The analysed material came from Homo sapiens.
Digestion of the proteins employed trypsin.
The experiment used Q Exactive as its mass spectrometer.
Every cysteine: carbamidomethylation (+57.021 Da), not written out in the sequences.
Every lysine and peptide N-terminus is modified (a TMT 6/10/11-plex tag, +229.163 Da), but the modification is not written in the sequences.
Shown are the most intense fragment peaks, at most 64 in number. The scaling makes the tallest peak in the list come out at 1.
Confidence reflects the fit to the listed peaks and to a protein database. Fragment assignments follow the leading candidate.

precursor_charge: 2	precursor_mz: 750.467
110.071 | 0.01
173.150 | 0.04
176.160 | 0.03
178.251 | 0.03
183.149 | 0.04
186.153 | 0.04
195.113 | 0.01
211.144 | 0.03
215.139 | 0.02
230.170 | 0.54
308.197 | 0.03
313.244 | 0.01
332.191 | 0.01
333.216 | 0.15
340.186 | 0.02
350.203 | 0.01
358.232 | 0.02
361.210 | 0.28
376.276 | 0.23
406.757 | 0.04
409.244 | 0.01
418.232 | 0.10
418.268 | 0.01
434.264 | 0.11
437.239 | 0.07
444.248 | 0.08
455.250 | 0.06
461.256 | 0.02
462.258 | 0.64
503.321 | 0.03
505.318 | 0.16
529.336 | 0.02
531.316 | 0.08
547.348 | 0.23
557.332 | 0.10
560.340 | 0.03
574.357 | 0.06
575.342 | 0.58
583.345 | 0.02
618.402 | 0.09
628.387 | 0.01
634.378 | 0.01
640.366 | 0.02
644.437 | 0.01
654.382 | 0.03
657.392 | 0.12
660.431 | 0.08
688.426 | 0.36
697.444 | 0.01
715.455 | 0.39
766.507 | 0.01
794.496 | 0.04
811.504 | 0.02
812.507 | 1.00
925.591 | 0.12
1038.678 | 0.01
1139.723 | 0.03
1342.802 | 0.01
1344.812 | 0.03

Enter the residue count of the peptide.
It has 9 residues.

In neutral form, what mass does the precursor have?
Computed: 1498.919 Da. Method: (m/z − 1.00728) × 2.

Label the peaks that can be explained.
376.276 (y1 +K) | 505.318 (y2 +E) | 618.402 (y3 +L) | 715.455 (y4 +P) | 358.232 (y4++) | 812.507 (y5 +P) | 406.757 (y5++) | 925.591 (y6 +L) | 1038.678 (y7 +I) | 1139.723 (y8 +T) | 361.210 (b1 +M) | 462.258 (b2 +T) | 575.342 (b3 +I) | 688.426 (b4 +L) | 697.444 (y4-H2O) | 794.496 (y5-H2O) | 444.248 (b2-H2O) | 557.332 (b3-H2O) | 333.216 (a1) | 434.264 (a2) | 547.348 (a3) | 660.431 (a4) | 183.149 (internal-LP-CO) | 195.113 (internal-PP) | 211.144 (internal-LP) | 215.139 (internal-TI) | 308.197 (internal-LPP) | 340.186 (internal-PLE) | 437.239 (internal-PPLE) | 230.170 (cleaved tag)

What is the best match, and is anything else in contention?
MTILPPLEK
Confidence: 99%

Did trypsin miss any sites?
It has none.

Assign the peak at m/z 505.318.
The peak at m/z 505.318 is assigned to y2, which represents the last 2 residues (EK), charge 1+.

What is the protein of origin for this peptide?
Alanine aminotransferase 1 (GPT, P24298), residues 468 to 476.

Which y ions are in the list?
y1, y2, y3, y4, y5, y6, y7 and y8.